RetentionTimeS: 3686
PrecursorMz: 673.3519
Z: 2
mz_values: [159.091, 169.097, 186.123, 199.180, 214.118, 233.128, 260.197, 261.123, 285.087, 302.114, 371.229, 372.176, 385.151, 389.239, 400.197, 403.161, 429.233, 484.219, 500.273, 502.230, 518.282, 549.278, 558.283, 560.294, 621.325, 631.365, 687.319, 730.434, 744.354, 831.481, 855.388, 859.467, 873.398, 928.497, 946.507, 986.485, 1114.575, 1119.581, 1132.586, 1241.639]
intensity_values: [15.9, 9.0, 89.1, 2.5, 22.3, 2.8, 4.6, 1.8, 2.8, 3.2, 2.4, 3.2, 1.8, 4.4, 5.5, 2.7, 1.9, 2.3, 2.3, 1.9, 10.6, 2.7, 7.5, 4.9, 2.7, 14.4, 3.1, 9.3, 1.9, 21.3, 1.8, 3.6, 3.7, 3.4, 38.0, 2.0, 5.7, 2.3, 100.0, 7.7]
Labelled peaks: y9 at 1132.586 | a2 at 186.123 | y8 at 946.507 | b2 at 214.118 | y7 at 831.481 | immonium W at 159.091 | y5 at 631.365 | y4 at 518.282 | y6 at 730.434 | y9-NH3++ at 558.283 | y9-H2O at 1114.575 | b3 at 400.197 | y2 at 260.197 | y3 at 389.239 | y8-H2O at 928.497 | internal WD at 302.114 | internal IEE at 372.176 | internal WDT at 403.161 | y3-H2O at 371.229 | y4-H2O at 500.273 | internal DTVI at 429.233 | internal VWDT at 502.230 | internal WDT-H2O at 385.151
Matches:
1. NVWDTVIEELK, 0.99
Modifications: none
Precursor mass error: -2.4 ppm
Explained intensity: 87%
Bonds covered: 8 of 10
Protein match: Suppressor of yeast profilin deletion (SYP1, P25623)
Species: Saccharomyces cerevisiae
Order not shown by the fragments: N1-V2, L10-K11

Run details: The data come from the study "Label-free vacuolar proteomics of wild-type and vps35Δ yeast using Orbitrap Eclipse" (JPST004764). Sample source (organism): Saccharomyces cerevisiae. Experimental condition: strain: BY4741; material: isolated vacuoles; genotype: vps35 deletion; time: stationary phase. Peptides were generated by digestion with trypsin. Data were collected with HCD fragmentation on Orbitrap Eclipse.